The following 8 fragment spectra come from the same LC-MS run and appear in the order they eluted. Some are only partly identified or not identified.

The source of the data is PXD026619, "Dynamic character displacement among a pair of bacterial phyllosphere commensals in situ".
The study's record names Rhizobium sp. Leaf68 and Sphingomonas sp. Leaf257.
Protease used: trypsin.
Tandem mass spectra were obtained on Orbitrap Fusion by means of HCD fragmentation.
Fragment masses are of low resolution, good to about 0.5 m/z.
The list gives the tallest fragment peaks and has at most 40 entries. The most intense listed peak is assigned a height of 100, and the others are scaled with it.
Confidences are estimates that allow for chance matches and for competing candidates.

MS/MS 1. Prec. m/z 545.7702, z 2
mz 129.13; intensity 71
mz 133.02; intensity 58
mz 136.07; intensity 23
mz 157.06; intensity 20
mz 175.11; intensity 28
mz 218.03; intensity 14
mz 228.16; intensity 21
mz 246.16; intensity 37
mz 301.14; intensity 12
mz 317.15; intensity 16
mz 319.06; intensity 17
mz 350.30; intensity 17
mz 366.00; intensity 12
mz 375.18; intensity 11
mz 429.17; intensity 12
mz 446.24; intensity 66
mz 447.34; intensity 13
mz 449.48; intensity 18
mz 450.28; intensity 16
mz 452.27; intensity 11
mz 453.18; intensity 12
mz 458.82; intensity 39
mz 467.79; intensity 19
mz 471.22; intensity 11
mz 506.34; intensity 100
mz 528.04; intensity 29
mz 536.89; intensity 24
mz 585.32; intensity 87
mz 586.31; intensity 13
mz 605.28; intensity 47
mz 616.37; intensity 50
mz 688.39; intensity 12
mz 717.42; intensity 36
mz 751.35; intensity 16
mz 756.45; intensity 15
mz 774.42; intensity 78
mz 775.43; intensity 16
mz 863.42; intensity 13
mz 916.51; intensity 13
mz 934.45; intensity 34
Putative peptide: GVC[Carbamidomethyl]GTAVAEAR
Match confidence: very strong
Lower-ranked matches: none found
Monoisotopic mass: 1089.5237 Da
Precursor error: +2.0 ppm
Share of listed intensity explained: 51%
Measured neutral mass: 1089.526 Da
Annotated peaks:
- y8, 774.42
- a2, 129.13
- y4, 446.24
- y6, 616.37
- y2, 246.16
- y7, 717.42
- y9, 934.45
- y1, 175.11
- parent-H2O 2+, 536.89
- y2-H2O, 228.16
- b2, 157.06
- y9 2+, 467.79
- b3, 317.15
- y8 13C, 775.43
- y8-H2O, 756.45
- y4 13C, 447.34
- b10, 916.51
- a8, 688.39
- y4-NH3, 429.17
- y3, 375.18

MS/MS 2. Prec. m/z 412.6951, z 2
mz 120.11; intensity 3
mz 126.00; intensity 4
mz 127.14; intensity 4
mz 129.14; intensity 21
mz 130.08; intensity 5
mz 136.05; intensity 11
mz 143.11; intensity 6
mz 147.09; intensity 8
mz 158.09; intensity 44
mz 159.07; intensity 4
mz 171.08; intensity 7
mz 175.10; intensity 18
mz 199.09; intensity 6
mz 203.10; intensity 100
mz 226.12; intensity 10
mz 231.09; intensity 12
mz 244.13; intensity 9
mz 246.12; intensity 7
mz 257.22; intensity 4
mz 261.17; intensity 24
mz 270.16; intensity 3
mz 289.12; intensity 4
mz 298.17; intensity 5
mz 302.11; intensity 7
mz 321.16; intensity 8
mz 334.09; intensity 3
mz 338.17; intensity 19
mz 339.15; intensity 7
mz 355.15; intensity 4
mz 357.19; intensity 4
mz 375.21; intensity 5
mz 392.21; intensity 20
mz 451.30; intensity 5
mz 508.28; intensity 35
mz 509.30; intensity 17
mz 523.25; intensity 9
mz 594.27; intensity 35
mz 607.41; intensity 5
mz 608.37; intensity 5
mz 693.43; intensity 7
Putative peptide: MVAMMNK
Match confidence: very strong
Lower-ranked matches: none found
Monoisotopic mass: 823.3754 Da
Precursor error: +0.3 ppm
Share of listed intensity explained: 50%
Measured neutral mass: 823.376 Da
Annotated peaks:
- a2, 203.10
- y5, 594.27
- y2, 261.17
- y1-H2O, 129.14
- y3, 392.21
- b2, 231.09
- y2-NH3, 244.13
- y4, 523.25
- y1, 147.09
- b3, 302.11
- y6, 693.43
- y3-NH3, 375.21

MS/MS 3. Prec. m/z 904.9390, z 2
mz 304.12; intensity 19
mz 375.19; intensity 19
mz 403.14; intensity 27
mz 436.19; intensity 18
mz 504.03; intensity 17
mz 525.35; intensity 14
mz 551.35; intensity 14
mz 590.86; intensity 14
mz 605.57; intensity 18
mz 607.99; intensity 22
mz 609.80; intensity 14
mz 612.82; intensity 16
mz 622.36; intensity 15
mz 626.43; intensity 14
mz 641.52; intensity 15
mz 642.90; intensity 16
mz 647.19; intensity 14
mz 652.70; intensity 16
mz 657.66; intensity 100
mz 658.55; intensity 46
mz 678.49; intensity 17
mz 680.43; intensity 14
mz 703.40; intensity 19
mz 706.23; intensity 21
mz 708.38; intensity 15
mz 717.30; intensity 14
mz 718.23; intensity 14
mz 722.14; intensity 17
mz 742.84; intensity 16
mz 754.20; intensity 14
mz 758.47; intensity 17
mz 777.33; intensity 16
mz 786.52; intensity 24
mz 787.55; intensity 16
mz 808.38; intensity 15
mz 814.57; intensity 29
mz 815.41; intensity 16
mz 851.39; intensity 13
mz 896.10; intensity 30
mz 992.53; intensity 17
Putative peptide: GMDVIVTTSAKTDDEAR
Match confidence: weak
Lower-ranked matches: none found
Measured neutral mass: 1807.863 Da
Annotated peaks:
- parent-H2O 2+, 896.10
- b4, 403.14
- y6, 706.23
- y3, 375.19
- b3, 304.12
- y9, 992.53

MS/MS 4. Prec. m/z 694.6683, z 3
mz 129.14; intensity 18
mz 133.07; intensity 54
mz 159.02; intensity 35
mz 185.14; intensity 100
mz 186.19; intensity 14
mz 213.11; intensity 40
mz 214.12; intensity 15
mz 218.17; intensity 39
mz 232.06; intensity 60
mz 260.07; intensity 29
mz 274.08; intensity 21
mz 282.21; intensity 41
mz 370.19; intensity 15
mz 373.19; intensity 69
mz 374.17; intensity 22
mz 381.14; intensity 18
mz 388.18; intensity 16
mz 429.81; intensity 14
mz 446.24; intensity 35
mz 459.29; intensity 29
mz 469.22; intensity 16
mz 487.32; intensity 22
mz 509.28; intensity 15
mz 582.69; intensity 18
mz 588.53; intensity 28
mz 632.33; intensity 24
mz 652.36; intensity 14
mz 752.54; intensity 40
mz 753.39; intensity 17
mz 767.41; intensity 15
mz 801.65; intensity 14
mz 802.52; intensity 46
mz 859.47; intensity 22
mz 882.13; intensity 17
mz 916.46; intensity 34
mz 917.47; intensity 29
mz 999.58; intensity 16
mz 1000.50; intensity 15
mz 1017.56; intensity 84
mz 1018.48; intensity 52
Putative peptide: no confident match
Measured neutral mass: 2080.983 Da

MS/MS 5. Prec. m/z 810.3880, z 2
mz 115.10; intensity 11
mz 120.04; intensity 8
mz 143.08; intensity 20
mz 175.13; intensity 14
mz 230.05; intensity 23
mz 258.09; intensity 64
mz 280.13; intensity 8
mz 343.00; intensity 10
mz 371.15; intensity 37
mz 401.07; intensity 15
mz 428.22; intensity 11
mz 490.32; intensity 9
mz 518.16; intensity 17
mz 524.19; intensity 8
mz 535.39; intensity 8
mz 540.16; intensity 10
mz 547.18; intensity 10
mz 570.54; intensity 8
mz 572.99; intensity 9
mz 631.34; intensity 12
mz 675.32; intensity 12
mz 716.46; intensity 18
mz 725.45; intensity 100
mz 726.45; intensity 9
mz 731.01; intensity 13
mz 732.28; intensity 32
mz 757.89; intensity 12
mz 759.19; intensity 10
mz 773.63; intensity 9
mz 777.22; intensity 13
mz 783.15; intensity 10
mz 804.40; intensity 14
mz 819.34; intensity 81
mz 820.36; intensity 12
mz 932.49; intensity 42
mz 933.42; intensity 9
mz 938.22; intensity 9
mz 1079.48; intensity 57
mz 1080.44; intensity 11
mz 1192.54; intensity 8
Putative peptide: GIPC[Carbamidomethyl]IFLSGNC[Carbamidomethyl]PER
Match confidence: very strong
Lower-ranked matches: none found
Monoisotopic mass: 1618.7596 Da
Precursor error: +1.1 ppm
Share of listed intensity explained: 58%
Measured neutral mass: 1618.761 Da
Annotated peaks:
- y12 2+, 725.45
- y7, 819.34
- y9, 1079.48
- y8, 932.49
- y6, 732.28
- a2, 143.08
- y12-H2O 2+, 716.46
- y3, 401.07
- y1, 175.13
- y7 13C, 820.36
- y5, 675.32
- b4, 428.22
- y9 13C, 1080.44
- y9 2+, 540.16
- y8 13C, 933.42
- imm(F), 120.04
- y10, 1192.54

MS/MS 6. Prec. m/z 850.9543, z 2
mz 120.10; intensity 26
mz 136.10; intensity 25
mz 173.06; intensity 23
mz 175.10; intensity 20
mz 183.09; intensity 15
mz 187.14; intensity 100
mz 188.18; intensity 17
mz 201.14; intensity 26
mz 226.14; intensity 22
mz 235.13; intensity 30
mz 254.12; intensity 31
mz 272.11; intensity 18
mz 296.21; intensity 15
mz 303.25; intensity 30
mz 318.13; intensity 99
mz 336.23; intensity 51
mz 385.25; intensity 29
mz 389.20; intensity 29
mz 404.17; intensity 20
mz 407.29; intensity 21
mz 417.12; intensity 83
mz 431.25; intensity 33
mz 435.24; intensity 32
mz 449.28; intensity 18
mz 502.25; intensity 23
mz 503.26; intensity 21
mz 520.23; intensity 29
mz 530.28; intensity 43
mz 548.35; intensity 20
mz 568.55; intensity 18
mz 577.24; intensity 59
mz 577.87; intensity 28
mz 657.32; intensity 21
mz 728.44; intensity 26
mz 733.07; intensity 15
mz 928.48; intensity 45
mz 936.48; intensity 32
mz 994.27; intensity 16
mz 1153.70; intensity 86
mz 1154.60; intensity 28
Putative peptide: YATVLPQSLATYFAR
Match confidence: very strong
Lower-ranked matches: none found
Monoisotopic mass: 1699.8934 Da
Precursor error: +0.4 ppm
Share of listed intensity explained: 47%
Measured neutral mass: 1699.894 Da
Annotated peaks:
- b3-H2O, 318.13
- y10, 1153.70
- y10 2+, 577.24
- b3, 336.23
- y8, 928.48
- b5-H2O, 530.28
- b4, 435.24
- b2, 235.13
- y10 13C, 1154.60
- y6, 728.44
- imm(F), 120.10
- a4, 407.29
- y5, 657.32
- y1, 175.10
- b5, 548.35
- y10-H2O 2+, 568.55

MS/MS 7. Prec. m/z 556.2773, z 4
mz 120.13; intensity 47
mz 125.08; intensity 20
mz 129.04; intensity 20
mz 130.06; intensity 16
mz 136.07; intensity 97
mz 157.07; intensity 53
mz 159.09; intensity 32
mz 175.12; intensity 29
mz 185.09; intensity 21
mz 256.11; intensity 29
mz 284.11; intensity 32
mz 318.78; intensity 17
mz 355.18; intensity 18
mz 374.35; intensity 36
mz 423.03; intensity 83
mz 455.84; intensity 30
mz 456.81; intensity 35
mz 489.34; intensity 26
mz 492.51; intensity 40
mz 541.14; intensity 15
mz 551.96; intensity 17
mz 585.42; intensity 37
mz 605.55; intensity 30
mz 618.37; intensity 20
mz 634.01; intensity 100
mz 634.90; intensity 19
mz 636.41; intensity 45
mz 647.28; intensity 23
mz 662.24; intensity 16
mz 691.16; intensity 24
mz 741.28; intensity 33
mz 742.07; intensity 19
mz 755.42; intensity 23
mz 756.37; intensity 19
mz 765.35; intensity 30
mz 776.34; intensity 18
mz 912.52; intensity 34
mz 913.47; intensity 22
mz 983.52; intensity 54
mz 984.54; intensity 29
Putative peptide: QYKPFEYPWAFEFWKR
Match confidence: very strong
Lower-ranked matches: none found
Monoisotopic mass: 2221.0785 Da
Precursor error: +0.7 ppm
Share of listed intensity explained: 66%
Measured neutral mass: 2221.080 Da
Annotated peaks:
- y9 2+, 634.01
- imm(Y), 136.07
- y9 3+, 423.03
- y7, 983.52
- y1-H2O, 157.07
- imm(F), 120.13
- y4, 636.41
- y7 2+, 492.51
- y8 2+, 585.42
- y6 2+, 456.81
- y6, 912.52
- imm(W), 159.09
- y5, 765.35
- y1, 175.12
- y7 13C, 984.54
- y3, 489.34
- y6 13C, 913.47
- y4-H2O, 618.37
- b6-NH3, 776.34
- parent-H2O 4+, 551.96
- y4 2+, 318.78

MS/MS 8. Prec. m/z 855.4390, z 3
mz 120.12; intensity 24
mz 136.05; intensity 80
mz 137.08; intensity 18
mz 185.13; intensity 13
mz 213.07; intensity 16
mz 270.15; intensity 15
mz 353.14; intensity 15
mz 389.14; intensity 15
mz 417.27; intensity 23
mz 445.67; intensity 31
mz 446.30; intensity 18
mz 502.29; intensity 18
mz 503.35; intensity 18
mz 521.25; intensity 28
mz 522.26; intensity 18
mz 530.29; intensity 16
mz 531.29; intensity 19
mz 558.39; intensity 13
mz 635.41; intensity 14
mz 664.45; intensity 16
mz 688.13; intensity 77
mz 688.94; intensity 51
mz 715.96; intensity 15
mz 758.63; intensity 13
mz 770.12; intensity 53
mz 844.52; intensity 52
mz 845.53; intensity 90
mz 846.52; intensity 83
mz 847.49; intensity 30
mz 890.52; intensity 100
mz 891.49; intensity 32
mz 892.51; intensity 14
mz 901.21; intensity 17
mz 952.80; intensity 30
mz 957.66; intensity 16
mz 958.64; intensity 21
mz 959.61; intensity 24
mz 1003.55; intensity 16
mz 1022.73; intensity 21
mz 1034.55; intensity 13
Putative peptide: unassigned
Measured neutral mass: 2563.295 Da